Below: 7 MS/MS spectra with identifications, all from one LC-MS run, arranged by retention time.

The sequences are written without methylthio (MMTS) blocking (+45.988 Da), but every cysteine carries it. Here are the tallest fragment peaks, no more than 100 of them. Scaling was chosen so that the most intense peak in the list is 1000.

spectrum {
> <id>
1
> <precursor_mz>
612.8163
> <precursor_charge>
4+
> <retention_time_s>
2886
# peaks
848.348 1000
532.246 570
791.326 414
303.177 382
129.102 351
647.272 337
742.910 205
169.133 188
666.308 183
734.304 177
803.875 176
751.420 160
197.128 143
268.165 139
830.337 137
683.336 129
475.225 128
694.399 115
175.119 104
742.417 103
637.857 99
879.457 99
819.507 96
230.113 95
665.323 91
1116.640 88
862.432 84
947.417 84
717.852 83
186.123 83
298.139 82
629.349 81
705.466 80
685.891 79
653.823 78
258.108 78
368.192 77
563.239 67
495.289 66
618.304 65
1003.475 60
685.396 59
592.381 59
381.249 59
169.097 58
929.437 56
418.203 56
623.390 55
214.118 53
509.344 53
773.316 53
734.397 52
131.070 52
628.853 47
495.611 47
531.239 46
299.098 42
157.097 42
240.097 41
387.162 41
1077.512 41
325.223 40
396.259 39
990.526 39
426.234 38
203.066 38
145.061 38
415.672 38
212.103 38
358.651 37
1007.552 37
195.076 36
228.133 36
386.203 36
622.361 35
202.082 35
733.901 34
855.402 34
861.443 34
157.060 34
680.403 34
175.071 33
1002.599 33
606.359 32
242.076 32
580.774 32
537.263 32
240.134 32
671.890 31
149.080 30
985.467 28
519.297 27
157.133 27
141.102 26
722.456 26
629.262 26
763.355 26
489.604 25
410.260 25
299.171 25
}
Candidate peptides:
* QEKPAEPVKPVALNVGGSDGGDGAR (99%)
Precursor mass error: -1.8 ppm; Explained intensity: 80%; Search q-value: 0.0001; Species: Marchantia polymorpha; Stretches of unproven order: Q1-E2, P4-E6, P7-V8, P10-A12, G23-A24
Explained peaks: 848.35 y10; 532.25 y6; 791.33 y9; 303.18 y3; 129.10 internal-VG-CO; 647.27 y7; 742.91 b14-NH3++; 169.13 internal-PV-CO; 666.31 b6-NH3; 734.30 y8; 751.42 b14++; 197.13 internal-PV; 268.17 internal-PVA; 830.34 y10-H2O; 683.34 b6; 475.23 y5; 694.40 b13++; 175.12 y1; 742.42 b14-H2O++; 637.86 b12++; 879.46 b8; 230.11 a2; 665.32 b6-H2O; 862.43 b8-NH3; 947.42 y11; 186.12 internal-NV-CO; 298.14 internal-PAE; 629.35 b12-NH3++; 685.89 b13-NH3++; 258.11 b2; 368.19 b3-H2O; 495.29 internal-PVALN; 685.40 b13-H2O++; 592.38 internal-PVKPVA; 381.25 internal-PVAL; 169.10 internal-PA; 418.20 y4; 214.12 internal-NV; 773.32 y9-H2O; 628.85 b12-H2O++; 157.10 internal-VG; 240.10 b2-H2O; 387.16 y9-H2O++; 325.22 internal-PVK; 396.26 internal-KPVA; 990.53 b9-NH3; 426.23 internal-EKPA; 203.07 internal-SD; 145.06 internal-GS; 415.67 y10-H2O++; 358.65 y8-H2O++; 1007.55 b9; 228.13 internal-LN; 386.20 b3; 202.08 internal-GGS; 861.44 b8-H2O; 175.07 internal-SD-CO; 537.26 b5-NH3; 141.10 internal-PA-CO; 629.26 y7-H2O; 763.36 b7-NH3; 299.17 internal-ALN

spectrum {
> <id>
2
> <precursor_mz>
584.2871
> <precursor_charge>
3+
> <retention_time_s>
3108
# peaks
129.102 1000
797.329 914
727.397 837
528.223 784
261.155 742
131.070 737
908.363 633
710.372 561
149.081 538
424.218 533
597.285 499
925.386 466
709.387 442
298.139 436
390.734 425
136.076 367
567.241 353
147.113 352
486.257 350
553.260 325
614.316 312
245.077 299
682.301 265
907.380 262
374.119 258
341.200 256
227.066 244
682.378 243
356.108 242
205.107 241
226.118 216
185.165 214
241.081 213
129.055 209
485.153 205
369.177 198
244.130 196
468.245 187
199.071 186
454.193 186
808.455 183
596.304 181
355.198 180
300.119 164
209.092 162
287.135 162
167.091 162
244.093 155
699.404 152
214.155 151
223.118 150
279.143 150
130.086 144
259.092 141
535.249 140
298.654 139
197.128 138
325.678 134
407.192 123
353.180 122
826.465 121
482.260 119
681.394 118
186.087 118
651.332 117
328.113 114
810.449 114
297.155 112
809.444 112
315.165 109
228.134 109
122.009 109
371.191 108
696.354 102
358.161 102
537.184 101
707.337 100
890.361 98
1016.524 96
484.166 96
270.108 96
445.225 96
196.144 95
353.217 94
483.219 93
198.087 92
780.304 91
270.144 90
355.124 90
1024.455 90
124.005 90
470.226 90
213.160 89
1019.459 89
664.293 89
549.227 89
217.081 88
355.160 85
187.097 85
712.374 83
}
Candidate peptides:
* QLKEDLVQDEEYNK (99%)
Precursor mass error: -1.5 ppm; Explained intensity: 60%; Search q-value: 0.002; Stretches of unproven order: Q1-D5
Explained peaks: 129.10 y1-H2O; 797.33 y6; 727.40 b6; 261.16 y2; 908.36 y7-NH3; 710.37 b6-NH3; 424.22 y3; 597.29 b5-NH3; 925.39 y7; 709.39 b6-H2O; 136.08 Y immonium; 147.11 y1; 486.26 internal-LKED; 553.26 y4; 614.32 b5; 245.08 internal-ED; 682.30 y5; 907.38 y7-H2O; 374.12 internal-DEE; 227.07 internal-ED-H2O; 356.11 internal-DEE-H2O; 185.17 internal-LV-CO; 241.08 internal-EE-H2O; 244.13 y2-NH3; 454.19 y7-H2O++; 808.46 b7-H2O; 596.30 b5-H2O; 355.20 b6-H2O++; 244.09 internal-QD; 699.40 a6; 214.16 a2; 130.09 y1-NH3; 259.09 internal-EE; 535.25 y4-H2O; 298.65 b5-H2O++; 407.19 y3-NH3; 826.47 b7; 482.26 b4-NH3; 810.45 b7-NH3 iso1; 809.44 b7-NH3; 228.13 internal-VQ; 358.16 internal-EDL; 537.18 internal-DEEY; 353.22 b3-NH3; 780.30 y6-NH3; 1024.46 y8; 213.16 internal-LV; 664.29 y5-H2O; 217.08 internal-ED-CO

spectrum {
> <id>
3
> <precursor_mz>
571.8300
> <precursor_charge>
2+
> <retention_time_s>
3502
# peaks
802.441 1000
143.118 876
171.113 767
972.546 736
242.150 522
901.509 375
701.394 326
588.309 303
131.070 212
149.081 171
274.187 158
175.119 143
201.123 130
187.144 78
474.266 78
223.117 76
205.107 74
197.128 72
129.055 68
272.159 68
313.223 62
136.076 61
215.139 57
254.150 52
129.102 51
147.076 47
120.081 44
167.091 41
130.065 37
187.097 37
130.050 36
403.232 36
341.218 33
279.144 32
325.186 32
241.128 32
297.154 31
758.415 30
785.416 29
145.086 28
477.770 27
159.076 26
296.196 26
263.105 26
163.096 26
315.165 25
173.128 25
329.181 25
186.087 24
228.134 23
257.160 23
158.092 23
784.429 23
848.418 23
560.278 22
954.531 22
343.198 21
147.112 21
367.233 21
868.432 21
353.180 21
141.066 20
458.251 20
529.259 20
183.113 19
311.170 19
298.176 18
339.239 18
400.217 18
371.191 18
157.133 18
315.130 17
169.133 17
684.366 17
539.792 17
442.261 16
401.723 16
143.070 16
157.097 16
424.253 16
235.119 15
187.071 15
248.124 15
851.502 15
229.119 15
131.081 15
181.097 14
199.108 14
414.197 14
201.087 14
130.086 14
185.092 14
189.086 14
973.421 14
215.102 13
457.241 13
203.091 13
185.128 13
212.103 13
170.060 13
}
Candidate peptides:
* AVAVTLNAEVR (99%)
Precursor mass error: -0.1 ppm; Explained intensity: 77%; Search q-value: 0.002; Stretches of unproven order: A1-V2
Explained peaks: 802.44 y7; 143.12 a2; 171.11 b2; 972.55 y9; 242.15 b3; 901.51 y8; 701.39 y6; 588.31 y5; 274.19 y2; 175.12 y1; 201.12 internal-VT; 187.14 internal-TL-CO; 474.27 y4; 197.13 internal-TL-H2O; 272.16 internal-AVT; 313.22 a4; 215.14 internal-TL; 254.15 internal-AVT-H2O; 403.23 y3; 341.22 b4; 785.42 y7-NH3; 477.77 y9-H2O++; 173.13 internal-VT-CO; 329.18 internal-TLN; 186.09 internal-NA; 228.13 internal-LN; 257.16 y2-NH3; 158.09 y1-NH3; 784.43 y7-H2O; 954.53 y9-H2O; 183.11 internal-VT-H2O; 311.17 internal-TLN-H2O; 400.22 internal-TLNA; 315.13 internal-NAE; 684.37 y6-NH3; 442.26 b5; 401.72 y7++; 424.25 b5-H2O; 229.12 internal-EV; 414.20 internal-NAEV; 201.09 internal-AE; 457.24 y4-NH3

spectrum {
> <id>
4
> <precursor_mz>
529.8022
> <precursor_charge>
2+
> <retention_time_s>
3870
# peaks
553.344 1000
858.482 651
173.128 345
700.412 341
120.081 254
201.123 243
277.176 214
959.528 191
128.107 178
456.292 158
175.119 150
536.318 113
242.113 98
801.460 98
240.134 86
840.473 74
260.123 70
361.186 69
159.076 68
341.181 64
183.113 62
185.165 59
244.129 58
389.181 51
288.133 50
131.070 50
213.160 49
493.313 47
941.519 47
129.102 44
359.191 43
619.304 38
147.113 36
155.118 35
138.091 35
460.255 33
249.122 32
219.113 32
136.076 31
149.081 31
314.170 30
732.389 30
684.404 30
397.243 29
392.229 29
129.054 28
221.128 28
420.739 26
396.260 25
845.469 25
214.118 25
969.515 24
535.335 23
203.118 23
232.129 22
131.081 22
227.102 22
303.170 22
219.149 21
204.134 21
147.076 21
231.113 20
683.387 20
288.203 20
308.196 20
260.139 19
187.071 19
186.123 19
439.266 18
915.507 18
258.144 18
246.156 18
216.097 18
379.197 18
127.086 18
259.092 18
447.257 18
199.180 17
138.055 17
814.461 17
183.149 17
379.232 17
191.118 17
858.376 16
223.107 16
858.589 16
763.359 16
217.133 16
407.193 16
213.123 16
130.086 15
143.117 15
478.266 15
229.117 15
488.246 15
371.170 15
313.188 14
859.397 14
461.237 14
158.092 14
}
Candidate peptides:
* VTGTFPPLAR (99%)
Precursor mass error: -2.1 ppm; Explained intensity: 72%; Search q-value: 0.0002; Stretches of unproven order: P7-L8
Explained peaks: 553.34 y5; 858.48 y8; 173.13 a2; 700.41 y6; 120.08 F immonium; 201.12 b2; 277.18 y5++; 959.53 y9; 456.29 y4; 175.12 y1; 536.32 y5-NH3; 242.11 internal-TGT-H2O; 801.46 y7; 240.13 b3-H2O; 840.47 y8-H2O; 260.12 internal-TGT; 159.08 internal-TG; 341.18 b4-H2O; 183.11 b2-H2O; 941.52 y9-H2O; 359.19 b4; 249.12 internal-TF; 392.23 y7-H2O++; 221.13 internal-TF-CO; 420.74 y8-H2O++; 131.08 internal-TG-CO; 231.11 internal-TF-H2O; 683.39 y6-NH3; 308.20 internal-PPL; 439.27 y4-NH3; 258.14 b3; 246.16 y2; 379.23 internal-PPLA; 407.19 internal-TGTF; 488.25 b5-H2O; 158.09 y1-NH3

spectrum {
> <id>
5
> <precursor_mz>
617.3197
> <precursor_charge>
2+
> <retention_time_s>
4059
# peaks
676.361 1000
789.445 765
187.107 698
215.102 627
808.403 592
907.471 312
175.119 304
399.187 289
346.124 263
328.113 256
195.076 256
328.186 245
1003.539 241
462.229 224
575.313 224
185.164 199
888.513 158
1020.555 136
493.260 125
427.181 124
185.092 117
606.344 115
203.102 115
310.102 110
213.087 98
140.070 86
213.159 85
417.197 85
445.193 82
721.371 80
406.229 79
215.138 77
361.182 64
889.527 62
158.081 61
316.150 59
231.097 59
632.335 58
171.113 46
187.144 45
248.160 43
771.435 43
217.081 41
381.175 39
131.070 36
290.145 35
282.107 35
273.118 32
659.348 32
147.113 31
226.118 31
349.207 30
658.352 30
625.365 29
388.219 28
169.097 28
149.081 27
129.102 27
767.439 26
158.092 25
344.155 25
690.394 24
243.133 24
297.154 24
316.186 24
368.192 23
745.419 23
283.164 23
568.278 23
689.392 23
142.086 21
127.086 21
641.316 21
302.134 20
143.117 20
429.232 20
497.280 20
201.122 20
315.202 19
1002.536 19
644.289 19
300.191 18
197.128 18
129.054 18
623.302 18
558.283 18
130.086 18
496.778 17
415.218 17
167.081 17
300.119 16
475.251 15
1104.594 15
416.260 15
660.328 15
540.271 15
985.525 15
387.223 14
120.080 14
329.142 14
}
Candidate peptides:
* ETDVITLTADR (99%)
Precursor mass error: +0.0 ppm; Explained intensity: 49%; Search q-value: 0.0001; Species: Marchantia polymorpha; Stretches of unproven order: none
Explained peaks: 676.36 y6; 789.45 y7; 175.12 y1; 346.12 b3; 328.11 b3-H2O; 1003.54 y9; 462.23 y4; 575.31 y5; 185.16 internal-VI-CO; 888.51 y8; 427.18 b4-H2O; 203.10 a2; 213.09 b2-H2O; 213.16 internal-VI; 417.20 a4; 445.19 b4; 215.14 internal-IT; 361.18 y3; 316.15 internal-TDV; 231.10 b2; 187.14 internal-IT-CO; 771.44 y7-H2O; 217.08 internal-TD; 290.15 y2; 273.12 y2-NH3; 658.35 y6-H2O; 158.09 y1-NH3; 344.16 y3-NH3; 316.19 internal-TLT; 641.32 b6-H2O; 429.23 internal-TDVI; 197.13 internal-IT-H2O; 1104.59 y10; 540.27 b5-H2O; 985.53 y9-H2O; 387.22 internal-TLTA
Apparently also in the isolation window: DVLVSDISGTTK [z=2] - 147.11 y1; 215.10 b2; 248.16 y2; 328.19 b3; 349.21 y3; 406.23 y4; 493.26 y5; 606.34 y6; 721.37 y7; 808.40 y8; 907.47 y9; 1020.56 y10

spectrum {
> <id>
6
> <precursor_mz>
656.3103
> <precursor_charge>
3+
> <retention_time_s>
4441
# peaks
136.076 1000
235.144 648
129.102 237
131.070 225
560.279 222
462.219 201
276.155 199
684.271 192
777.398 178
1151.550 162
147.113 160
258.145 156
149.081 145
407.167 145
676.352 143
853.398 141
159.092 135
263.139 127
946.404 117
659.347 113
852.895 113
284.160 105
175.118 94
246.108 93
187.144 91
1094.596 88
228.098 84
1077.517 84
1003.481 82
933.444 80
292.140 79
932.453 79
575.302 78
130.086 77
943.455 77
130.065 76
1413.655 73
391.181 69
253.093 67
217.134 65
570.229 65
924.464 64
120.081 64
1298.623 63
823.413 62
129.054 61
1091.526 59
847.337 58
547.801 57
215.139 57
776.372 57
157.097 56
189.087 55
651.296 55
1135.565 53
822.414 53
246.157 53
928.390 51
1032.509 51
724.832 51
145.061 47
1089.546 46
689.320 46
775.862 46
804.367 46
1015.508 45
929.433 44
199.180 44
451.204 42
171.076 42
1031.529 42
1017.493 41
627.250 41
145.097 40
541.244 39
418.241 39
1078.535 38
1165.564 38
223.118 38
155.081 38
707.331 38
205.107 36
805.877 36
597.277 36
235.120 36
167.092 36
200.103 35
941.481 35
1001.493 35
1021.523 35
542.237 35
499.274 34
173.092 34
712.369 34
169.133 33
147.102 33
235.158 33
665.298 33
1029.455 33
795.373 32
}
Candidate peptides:
* VYPGHDYGGPFTTIADEK (99%)
Precursor mass error: -0.9 ppm; Explained intensity: 53%; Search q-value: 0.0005; Species: Marchantia polymorpha; Stretches of unproven order: V1-Y2
Explained peaks: 136.08 Y immonium; 235.14 a2; 129.10 y1-H2O; 462.22 y4; 276.16 y2; 777.40 y7; 147.11 y1; 258.15 y2-H2O; 407.17 internal-PGHD; 676.35 y6; 853.40 y16++ iso1; 263.14 b2; 946.40 b9; 852.90 y16++; 187.14 internal-TI-CO; 292.14 internal-PGH; 575.30 y5; 130.09 y1-NH3; 1413.66 y13; 391.18 y3; 253.09 internal-HD; 570.23 internal-PGHDY; 924.46 y8; 120.08 F immonium; 1298.62 y12; 215.14 internal-TI; 1135.57 y11; 928.39 b9-H2O; 775.86 y14++; 804.37 y15++; 627.25 internal-PGHDYG; 1078.54 y10; 155.08 internal-PG; 707.33 y13++; 1021.52 y9

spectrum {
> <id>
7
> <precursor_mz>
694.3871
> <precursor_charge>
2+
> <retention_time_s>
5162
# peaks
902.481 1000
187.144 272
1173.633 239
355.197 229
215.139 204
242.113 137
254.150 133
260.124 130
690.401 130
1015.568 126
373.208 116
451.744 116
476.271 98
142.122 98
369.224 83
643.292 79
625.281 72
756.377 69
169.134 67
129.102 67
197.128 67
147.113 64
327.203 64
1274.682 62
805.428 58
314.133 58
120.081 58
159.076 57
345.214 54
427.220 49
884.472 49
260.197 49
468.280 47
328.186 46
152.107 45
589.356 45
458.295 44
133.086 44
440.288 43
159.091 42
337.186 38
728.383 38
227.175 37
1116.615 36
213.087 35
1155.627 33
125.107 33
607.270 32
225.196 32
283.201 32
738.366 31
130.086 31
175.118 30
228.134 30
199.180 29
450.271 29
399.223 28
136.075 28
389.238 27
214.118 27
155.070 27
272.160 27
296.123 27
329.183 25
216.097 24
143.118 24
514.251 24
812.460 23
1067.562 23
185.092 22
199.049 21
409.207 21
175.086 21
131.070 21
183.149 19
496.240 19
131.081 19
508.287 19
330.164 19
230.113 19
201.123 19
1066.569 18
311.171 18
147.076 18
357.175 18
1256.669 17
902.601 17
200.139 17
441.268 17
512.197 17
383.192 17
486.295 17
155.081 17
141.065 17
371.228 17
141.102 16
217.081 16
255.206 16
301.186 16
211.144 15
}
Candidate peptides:
* LTGTLPDTLSELK (99%)
Precursor mass error: -0.7 ppm; Explained intensity: 71%; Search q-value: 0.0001; Species: Marchantia polymorpha; Stretches of unproven order: none
Explained peaks: 902.48 y8; 187.14 a2; 1173.63 y11; 355.20 b4-H2O; 215.14 b2; 242.11 internal-TGT-H2O; 254.15 b3-H2O; 260.12 internal-TGT; 690.40 y6; 1015.57 y9; 373.21 b4; 451.74 y8++; 476.27 y4; 643.29 internal-PDTLSE; 129.10 y1-H2O; 197.13 b2-H2O; 147.11 y1; 1274.68 y12; 805.43 y7; 314.13 internal-PDT; 159.08 internal-TG; 345.21 a4; 427.22 internal-TLPD; 884.47 y8-H2O; 260.20 y2; 468.28 b5-H2O; 589.36 y5; 458.30 a5; 1116.62 y10; 213.09 internal-PD; 1155.63 y11-H2O; 130.09 y1-NH3; 389.24 y3; 272.16 b3; 296.12 internal-PDT-H2O; 514.25 internal-PDTLS; 185.09 internal-PD-CO; 183.15 internal-LP-CO; 131.08 internal-TG-CO; 508.29 y9++; 330.16 internal-DTL; 201.12 internal-LS; 1256.67 y12-H2O; 486.30 b5; 141.07 internal-TG-H2O; 371.23 y3-H2O; 217.08 internal-DT; 211.14 internal-LP

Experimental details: Biological source: Marchantia polymorpha. Proteolytic enzyme: trypsin. How were the spectra acquired? On Orbitrap Exploris 480, using HCD.